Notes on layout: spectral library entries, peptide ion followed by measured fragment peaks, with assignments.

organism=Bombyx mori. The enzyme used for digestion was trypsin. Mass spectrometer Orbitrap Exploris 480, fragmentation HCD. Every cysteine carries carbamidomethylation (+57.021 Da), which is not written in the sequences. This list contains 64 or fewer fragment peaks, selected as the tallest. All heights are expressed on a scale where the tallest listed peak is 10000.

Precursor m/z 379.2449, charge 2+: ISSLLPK
84.045=1497
84.081=833 = Imm-K-NH3
86.097=10000 = Imm-L/I
101.071=930
102.055=1616
110.071=1422
115.087=395
120.081=978
127.087=200
129.102=558 = y1-H2O+
130.050=138
130.086=277 = y1-NH3+
136.076=434
143.118=131
145.097=3840
147.113=572 = y1+
155.081=144
156.077=433
157.134=1350
173.092=1808
173.129=257 = a2+
175.119=204
183.149=224
185.129=607
199.181=1554
201.123=146 = b2+
215.139=858
223.108=177
225.098=285
227.176=718
241.155=223
243.134=600
244.166=1115 = y2+
253.093=791
266.161=792
268.167=175
270.146=272 = b3-H2O+
271.104=240
284.172=2003
286.176=1119
288.156=171 = b3+
296.166=285
305.172=431
326.171=476
360.688=320
366.178=222
381.190=346
394.173=201
399.199=804
399.262=151
435.235=305
463.231=437
481.242=424
494.272=196
512.283=462
546.264=165
574.258=155
591.326=459
592.256=199
609.336=2405
644.402=421 = y6+
702.359=212
720.369=679
738.378=299
Posterior probability: 90%

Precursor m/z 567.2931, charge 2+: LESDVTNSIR
120.080=259
122.081=1173
129.101=281
136.075=134
144.047=264
147.113=162
152.107=162
157.061=164
158.092=317 = y1-NH3+
159.091=121
173.129=699 = int(VT-CO)
175.070=252 = int(SD-CO)
175.119=1388 = y1+
178.053=220
185.054=148 = int(SD-H2O)
187.107=194
197.129=401
201.123=270 = int(VT)
203.066=452 = int(SD)
210.025=385
215.139=7485 = a2+
215.164=141
221.092=145
232.141=2559
243.134=3679 = b2+
244.165=461
271.176=158 = y2-NH3+
274.140=122
284.124=509 = int(SDV-H2O)
288.202=280 = y2+
296.088=138
302.135=440 = int(SDV)
314.096=230
319.159=191
327.165=229
330.139=133
330.168=125 = b3+
332.107=252 = int(ESD)
347.168=690
367.162=184
375.235=446 = y3+
385.171=277
403.182=255 = int(SDVT)
427.180=155 = b4-H2O+
445.193=464 = b4+
472.252=290 = y4-NH3+
489.279=1210 = y4+
492.255=239
516.262=139
520.240=139
532.214=173
550.225=179
562.244=175
573.302=276 = y5-NH3+
590.327=3787 = y5+
689.396=3069 = y6+
788.422=127
804.419=1919 = y7+
847.445=129
873.446=421 = y8-H2O+
874.436=318 = y8-NH3+
891.454=10000 = y8+
1002.489=704 = y9-H2O+
1020.498=2174 = y9+
Posterior probability: 99%